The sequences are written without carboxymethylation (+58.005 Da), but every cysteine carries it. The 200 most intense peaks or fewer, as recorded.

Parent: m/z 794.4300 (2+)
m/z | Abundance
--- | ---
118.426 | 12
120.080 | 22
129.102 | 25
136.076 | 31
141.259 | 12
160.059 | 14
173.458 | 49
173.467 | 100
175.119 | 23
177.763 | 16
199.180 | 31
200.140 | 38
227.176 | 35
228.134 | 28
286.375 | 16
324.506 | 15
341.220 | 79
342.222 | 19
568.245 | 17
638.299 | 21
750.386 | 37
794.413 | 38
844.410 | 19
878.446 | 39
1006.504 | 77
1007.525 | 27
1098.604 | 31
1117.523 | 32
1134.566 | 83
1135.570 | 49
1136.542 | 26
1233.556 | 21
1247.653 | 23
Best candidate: LLNIQQQLTCSLR (99%)
Mods: only the fixed ones | Chemical formula: C67H118N20O22S | Backbone bonds with an ion: 7 of 12 | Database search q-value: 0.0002 | Species: Homo sapiens | Observed mass: 1586.845 Da
Fragment ions: 1134.566 y(9), 341.220 b(3), 1006.504 y(8), 1135.570 y(9) 13C, 878.446 y(7), 200.140 internal-LN-CO, 750.386 y(6), 227.176 b(2), 199.180 a(2), 228.134 internal-LN, 175.119 y(1), 1247.653 y(10), 342.222 b(3) 13C

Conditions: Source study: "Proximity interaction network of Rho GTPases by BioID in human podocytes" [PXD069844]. Biological source: Homo sapiens. Sample details: material: immortalized podocytes, streptavidin pulldown; treatment: BioID bait Rac1; genotype: nucleotide-free mutant. The digestion used trypsin. Instrument of acquisition: Orbitrap Fusion.